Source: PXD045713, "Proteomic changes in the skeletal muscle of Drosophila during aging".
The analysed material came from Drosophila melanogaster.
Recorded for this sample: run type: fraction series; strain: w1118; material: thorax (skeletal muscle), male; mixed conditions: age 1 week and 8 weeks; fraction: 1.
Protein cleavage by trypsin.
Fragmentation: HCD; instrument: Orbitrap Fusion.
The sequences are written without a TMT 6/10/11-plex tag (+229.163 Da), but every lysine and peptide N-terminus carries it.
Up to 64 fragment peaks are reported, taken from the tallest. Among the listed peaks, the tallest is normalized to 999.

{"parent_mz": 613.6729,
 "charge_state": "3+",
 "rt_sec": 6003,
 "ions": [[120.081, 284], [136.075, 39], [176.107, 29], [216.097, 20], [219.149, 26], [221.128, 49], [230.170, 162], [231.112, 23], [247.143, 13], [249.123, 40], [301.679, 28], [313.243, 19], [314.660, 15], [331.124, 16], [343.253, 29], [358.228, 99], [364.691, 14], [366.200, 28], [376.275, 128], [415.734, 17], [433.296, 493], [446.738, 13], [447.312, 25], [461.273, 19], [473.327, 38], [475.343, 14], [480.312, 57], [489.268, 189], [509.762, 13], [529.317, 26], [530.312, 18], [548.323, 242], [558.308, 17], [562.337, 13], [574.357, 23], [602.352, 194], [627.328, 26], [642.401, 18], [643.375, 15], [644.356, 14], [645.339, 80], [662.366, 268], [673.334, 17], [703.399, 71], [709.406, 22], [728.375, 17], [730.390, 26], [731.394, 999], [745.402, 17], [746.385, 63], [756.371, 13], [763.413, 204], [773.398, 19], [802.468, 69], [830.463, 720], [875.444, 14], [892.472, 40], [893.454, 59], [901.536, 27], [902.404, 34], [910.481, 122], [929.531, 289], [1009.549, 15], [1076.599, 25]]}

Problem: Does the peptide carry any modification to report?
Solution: The answer is no.

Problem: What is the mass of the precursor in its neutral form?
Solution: Result 1837.997 Da; calc: (m/z − 1.00728) × 3.

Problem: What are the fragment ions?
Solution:
376.28 y1 +K
433.30 y2 +G
548.32 y3 +D
662.37 y4 +N
763.41 y5 +T
910.48 y6 +F
1009.55 y7 +V
358.23 b1 +Q
489.27 b2 +M
602.35 b3 +L
731.39 b4 +E
830.46 b5 +V
929.53 b6 +V
1076.60 b7 +F
530.31 y3-H2O
644.36 y4-H2O
645.34 y4-NH3
745.40 y5-H2O
746.39 y5-NH3
892.47 y6-H2O
893.45 y6-NH3
446.74 y6-H2O²⁺
461.27 a2
574.36 a3
703.40 a4
802.47 a5
901.54 a6
216.10 int. TN
219.15 int. VF-CO
221.13 int. FT-CO
231.11 int. FT-H2O
247.14 int. VF
249.12 int. FT
331.12 int. TND
120.08 imm. F
230.17 cleaved tag

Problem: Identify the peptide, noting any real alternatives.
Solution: QMLEVVFTNDGK (prob. 0.99)